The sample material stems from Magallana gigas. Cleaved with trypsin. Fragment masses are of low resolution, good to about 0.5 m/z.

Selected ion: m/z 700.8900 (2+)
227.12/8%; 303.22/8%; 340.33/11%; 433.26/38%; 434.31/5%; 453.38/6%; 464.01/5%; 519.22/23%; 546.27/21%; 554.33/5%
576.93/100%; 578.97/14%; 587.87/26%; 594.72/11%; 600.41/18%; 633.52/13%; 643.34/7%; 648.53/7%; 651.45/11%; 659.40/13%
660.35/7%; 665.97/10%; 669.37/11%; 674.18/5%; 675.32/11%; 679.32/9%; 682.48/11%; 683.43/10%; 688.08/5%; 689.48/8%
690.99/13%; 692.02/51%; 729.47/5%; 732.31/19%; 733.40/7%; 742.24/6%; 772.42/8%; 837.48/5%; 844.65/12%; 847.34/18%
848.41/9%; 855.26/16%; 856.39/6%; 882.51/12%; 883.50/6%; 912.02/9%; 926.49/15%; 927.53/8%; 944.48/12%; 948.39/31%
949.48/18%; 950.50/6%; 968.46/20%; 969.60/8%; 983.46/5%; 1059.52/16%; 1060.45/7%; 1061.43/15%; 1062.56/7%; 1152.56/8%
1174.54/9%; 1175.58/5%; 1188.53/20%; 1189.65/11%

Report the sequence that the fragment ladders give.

From precursor m/z 700.8900 and charge 2+, the neutral mass comes to 1399.765 Da.

The y series goes from the C-terminus, and its starting value is water plus a proton (19.018):
y2 303.22: +284.20 = a gap that could be F + H, or H + M(+15.99), or K/Q + R
y4 519.22: +216.00 = a gap that could be C + L/I, or D + T, or E + S
y? 675.32: +156.10 = a gap that could be R, or G + V
y? 732.31: +56.99 = G
y? 847.34: +115.03 = D
y? 948.39: +101.05 = T
y? 1061.43: +113.04 = L/I
y? 1174.54: +113.11 = L/I
Beyond the last y ion, up to the whole peptide (MH+): 226.23 = a gap that could be E + P, or L/I + L/I

For the b series, read from the N-terminus and start from a proton (1.007):
b2 227.12: +226.11 = a gap that could be E + P, or L/I + L/I
b3 340.33: +113.21 = L/I
b4 453.38: +113.05 = L/I
b5 554.33: +100.95 = T
b6 669.37: +115.04 = D
b? 882.51: +213.14 = a gap that could be G + R, or N + V
b? 983.46: +100.95 = T
From the final b ion to the full peptide (MH+, water subtracted): 399.30 = an unresolved gap

Joining the ladders at b 983.46 and y 303.22: 115.10 = D

Reading, N- to C-terminus: <gap 226.11>LLTDG<gap 156.10>TD<gap 284.20> (unresolved stretches are given as masses). L stands for leucine or isoleucine, which have the same mass.

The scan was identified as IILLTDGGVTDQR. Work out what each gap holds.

226.11 Da is II, whose residues add up to 226.168.
156.10 Da is GV, whose residues add up to 156.090.
284.20 Da is QR, whose residues add up to 284.160.
Calculated mass 1399.767 Da; observed 1399.765 Da.

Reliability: confident
Peak identities: 303.22 (y2); 519.22 (y4); 675.32 (y6); 732.31 (y7); 847.34 (y8); 948.39 (y9); 1061.43 (y10); 1174.54 (y11); 587.87 (y11++); 227.12 (b2); 340.33 (b3); 453.38 (b4); 554.33 (b5); 669.37 (b6); 882.51 (b9); 983.46 (b10); 651.45 (b6-H2O); 692.02 (precursor-H2O++); 733.40 (y7 isotope); 848.41 (y8 isotope); 883.50 (b9 isotope); 949.48 (y9 isotope); 1062.56 (y10 isotope); 1175.58 (y11 isotope)